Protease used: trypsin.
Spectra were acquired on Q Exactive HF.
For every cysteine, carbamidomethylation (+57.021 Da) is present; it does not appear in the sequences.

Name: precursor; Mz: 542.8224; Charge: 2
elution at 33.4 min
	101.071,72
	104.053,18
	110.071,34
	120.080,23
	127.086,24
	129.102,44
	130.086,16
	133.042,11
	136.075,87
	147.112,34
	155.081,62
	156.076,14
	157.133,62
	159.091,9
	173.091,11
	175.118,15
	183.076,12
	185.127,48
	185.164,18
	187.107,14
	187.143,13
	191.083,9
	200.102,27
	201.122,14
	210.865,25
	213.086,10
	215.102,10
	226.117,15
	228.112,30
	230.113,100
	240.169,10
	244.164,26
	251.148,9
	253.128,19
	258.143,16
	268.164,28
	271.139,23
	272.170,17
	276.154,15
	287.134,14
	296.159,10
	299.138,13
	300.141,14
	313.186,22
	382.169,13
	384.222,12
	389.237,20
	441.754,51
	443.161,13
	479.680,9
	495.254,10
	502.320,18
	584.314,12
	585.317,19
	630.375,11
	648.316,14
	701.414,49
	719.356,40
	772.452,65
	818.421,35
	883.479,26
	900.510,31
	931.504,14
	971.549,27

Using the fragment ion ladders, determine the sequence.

The 2+ precursor ion, m/z 542.8224, has neutral mass 1083.630 Da.

The y ladder begins at 19.018 (water plus a proton) and is read from the C-terminus:
y1 147.112: +128.094 = K
y2 276.154: +129.042 = E
y3 389.237: +113.083 = L/I
y4 502.320: +113.083 = L/I
y5 630.375: +128.055 = Q
y6 701.414: +71.039 = A
y7 772.452: +71.038 = A
y8 900.510: +128.058 = Q
y9 971.549: +71.039 = A
Final y -> MH+: 113.09 = L/I

b ladder, read from the N-terminal end, beginning with a proton (1.007):
b2 185.127: +184.120 = maybe A + L/I; order not shown
b3 313.186: +128.059 = Q
b4 384.222: +71.036 = A

The sequence assigned to this spectrum is LAQAAQLLEK, and its computed mass is 1083.629 Da. These steps cannot tell L from I.

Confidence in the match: very strong, 99%
Fragment annotation: 101.07 is Imm-Q; 772.45 is y7; 157.13 is a2; 441.75 is y8-H2O^2; 701.41 is y6; 185.13 is b2; 129.10 is y1-H2O; 147.11 is y1; 900.51 is y8; 971.55 is y9; 883.48 is y8-NH3; 271.14 is int(AQA); 313.19 is b3; 389.24 is y3; 502.32 is y4; 258.14 is y2-H2O; 130.09 is y1-NH3; 276.15 is y2; 384.22 is b4; 630.38 is y5; 296.16 is b3-NH3